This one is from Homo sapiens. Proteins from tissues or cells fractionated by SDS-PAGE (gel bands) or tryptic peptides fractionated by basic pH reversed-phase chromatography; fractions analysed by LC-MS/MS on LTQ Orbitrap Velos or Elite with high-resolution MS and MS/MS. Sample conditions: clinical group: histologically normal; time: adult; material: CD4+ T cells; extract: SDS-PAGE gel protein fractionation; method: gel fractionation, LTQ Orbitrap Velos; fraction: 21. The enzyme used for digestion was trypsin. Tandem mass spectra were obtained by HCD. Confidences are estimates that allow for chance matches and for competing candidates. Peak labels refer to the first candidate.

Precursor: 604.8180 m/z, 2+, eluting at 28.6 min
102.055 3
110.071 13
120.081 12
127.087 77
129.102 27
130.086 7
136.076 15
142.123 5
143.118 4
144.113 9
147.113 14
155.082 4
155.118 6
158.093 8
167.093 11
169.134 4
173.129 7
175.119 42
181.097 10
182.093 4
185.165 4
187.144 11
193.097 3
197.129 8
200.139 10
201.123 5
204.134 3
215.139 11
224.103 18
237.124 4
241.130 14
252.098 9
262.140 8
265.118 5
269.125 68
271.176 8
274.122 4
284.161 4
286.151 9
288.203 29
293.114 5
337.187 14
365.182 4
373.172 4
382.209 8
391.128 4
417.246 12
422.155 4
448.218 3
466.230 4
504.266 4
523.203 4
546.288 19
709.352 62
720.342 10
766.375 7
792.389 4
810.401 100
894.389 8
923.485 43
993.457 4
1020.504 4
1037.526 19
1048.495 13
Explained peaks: y1 +R (175.12), y2 +L (288.20), y3 +E (417.25), y4 +E (546.29), y5 +Y (709.35), y6 +T (810.40), y7 +I (923.49), y8 +N (1037.53), b2 +[+43.0058]-KN (286.15), b6 (792.39), y1-NH3 (158.09), y2-NH3 (271.18), y8-NH3 (1020.50), b2-NH3 (269.13), b3-NH3 (382.21), a1 (144.11), internal-IT-CO (187.14), internal-IT-H2O (197.13), internal-IT (215.14), internal-TY-CO (237.12), internal-TY (265.12), internal-YE (293.11), internal-YEE (422.16), internal-TYEE (523.20), Imm-E (102.06), Imm-Y (136.08)
First choice: [+43.0058]-KNITYEELR
Reliability: very strong
Mods: carbamylation on the N-terminus; Formula: C52H85N15O18; Calculated monoisotopic mass: 1207.6197 Da; Precursor error: +1.4 ppm; Source protein: OCIA domain-containing protein 1 (OCIAD1, Q9NX40); Stretches of unproven order: none